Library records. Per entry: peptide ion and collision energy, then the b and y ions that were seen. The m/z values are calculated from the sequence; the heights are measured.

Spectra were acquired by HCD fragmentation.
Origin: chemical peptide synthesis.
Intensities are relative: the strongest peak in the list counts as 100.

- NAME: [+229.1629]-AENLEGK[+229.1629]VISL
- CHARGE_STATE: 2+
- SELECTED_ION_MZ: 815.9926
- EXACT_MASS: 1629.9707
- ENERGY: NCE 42
# MZ | intensity % | assignment
132.102 | 1 | y1
219.134 | 5 | y2
301.207 | 46 | b1
430.250 | 47 | b2
544.293 | 58 | b3
600.853 | 100 | b7 2+
650.387 | 49 | b8 2+
657.377 | 31 | b4
706.929 | 16 | b9 2+
750.445 | 6 | b10 2+
786.419 | 42 | b5
788.544 | 5 | y5
843.441 | 17 | b6
845.566 | 19 | y6
974.608 | 10 | y7
1087.692 | 4 | y8
1201.735 | 5 | y9
1330.778 | 4 | y10
END

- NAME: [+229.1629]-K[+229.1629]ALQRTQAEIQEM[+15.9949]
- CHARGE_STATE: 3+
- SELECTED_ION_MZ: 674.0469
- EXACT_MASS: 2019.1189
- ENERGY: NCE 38
# MZ | intensity % | assignment
166.053 | 51 | y1
294.218 | 3 | b1 2+
295.096 | 6 | y2
329.736 | 3 | b2 2+
386.278 | 3 | b3 2+
450.308 | 2 | b4 2+
528.358 | 4 | b5 2+
578.882 | 3 | b6 2+
587.428 | 4 | b1
642.911 | 8 | b7 2+
658.465 | 1 | b2
678.430 | 9 | b8 2+
742.951 | 100 | b9 2+
799.493 | 23 | b10 2+
863.522 | 19 | b11 2+
928.044 | 3 | b12 2+
END

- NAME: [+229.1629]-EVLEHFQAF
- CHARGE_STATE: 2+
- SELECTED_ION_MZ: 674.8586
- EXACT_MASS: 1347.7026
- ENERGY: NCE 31
# MZ | intensity % | assignment
166.086 | 8 | y1
237.123 | 1 | y2
359.213 | 4 | b1
365.182 | 3 | y3
419.237 | 100 | b5 2+
458.281 | 8 | b2
492.771 | 44 | b6 2+
512.250 | 1 | y4
556.801 | 98 | b7 2+
571.365 | 14 | b3
592.319 | 41 | b8 2+
649.309 | 3 | y5
700.408 | 90 | b4
837.467 | 45 | b5
984.535 | 15 | b6
END

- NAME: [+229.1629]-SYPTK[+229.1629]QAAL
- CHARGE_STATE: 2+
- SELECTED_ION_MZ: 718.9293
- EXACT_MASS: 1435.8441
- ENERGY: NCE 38
# MZ | intensity % | assignment
132.102 | 2 | y1
317.202 | 84 | b1
480.266 | 79 | b2
518.316 | 40 | b5 2+
560.832 | 4 | y8 2+
582.345 | 99 | b6 2+
617.863 | 100 | b7 2+
653.382 | 64 | b8 2+
678.366 | 12 | b4
759.493 | 15 | y5
860.540 | 9 | y6
957.593 | 92 | y7
1120.656 | 23 | y8
END